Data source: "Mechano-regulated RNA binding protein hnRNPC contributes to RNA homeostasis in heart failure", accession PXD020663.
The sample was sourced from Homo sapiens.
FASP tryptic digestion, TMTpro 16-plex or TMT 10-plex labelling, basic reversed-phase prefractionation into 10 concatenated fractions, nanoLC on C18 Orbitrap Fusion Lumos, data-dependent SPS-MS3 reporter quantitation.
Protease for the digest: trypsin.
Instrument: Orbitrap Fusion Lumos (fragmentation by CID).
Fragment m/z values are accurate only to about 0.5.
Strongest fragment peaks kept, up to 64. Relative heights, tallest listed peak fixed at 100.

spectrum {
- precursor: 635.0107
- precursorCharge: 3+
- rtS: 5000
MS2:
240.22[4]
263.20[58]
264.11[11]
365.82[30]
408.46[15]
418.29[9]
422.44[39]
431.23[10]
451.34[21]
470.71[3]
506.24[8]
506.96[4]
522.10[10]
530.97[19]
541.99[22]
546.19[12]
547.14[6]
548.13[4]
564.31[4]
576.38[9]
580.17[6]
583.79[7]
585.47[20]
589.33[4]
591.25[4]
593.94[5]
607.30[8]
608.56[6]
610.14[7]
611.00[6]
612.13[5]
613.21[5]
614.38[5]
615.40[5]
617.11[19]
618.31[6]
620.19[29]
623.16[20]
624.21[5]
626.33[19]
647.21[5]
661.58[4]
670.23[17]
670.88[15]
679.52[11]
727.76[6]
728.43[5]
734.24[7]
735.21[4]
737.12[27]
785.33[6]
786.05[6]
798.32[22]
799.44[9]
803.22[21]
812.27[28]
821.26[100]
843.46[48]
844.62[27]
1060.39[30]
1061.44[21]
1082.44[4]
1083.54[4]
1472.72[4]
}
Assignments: [(263.20, "y2"), (365.82, "b4(2+)"), (418.29, "b1"), (422.44, "b5(2+)"), (431.23, "y4"), (541.99, "b8(2+)"), (546.19, "y5"), (547.14, "y5+i"), (576.38, "b9-H2O(2+)"), (585.47, "b9(2+)"), (615.40, "b3-H2O"), (647.21, "y6"), (670.23, "b11-H2O(2+)"), (679.52, "b11(2+)"), (727.76, "b12-H2O(2+)"), (734.24, "y7"), (737.12, "b12(2+)"), (785.33, "b13(2+)"), (821.26, "y8"), (843.46, "b5"), (844.62, "b5+i"), (1060.39, "y11"), (1061.44, "y11+i"), (1472.72, "b12")]
Leading candidate: (tmtpro)-ITNPLPAASSTDPAPF (prob. 99%)
PTMs: a TMTpro tag on the N-terminus | Chemical formula: C80[13C]7H136N18[15N]2O27 | Calculated mass: 1902.0059 Da | Precursor mass error: +2.3 ppm | Matched intensity: 58% | Backbone bonds with an ion: 10 of 15 | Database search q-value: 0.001 | Protein match: Isoform 10 of Sorbin and SH3 domain-containing protein 2 (SORBS2, O94875-10) | Position in protein: 27-42 | Taxon: Homo sapiens | Neutral mass: 1902.010 Da | Peptide ends: one end was not made by the enzyme | Residues whose order the peaks leave open: T2-P4, P6-A8, P15-F16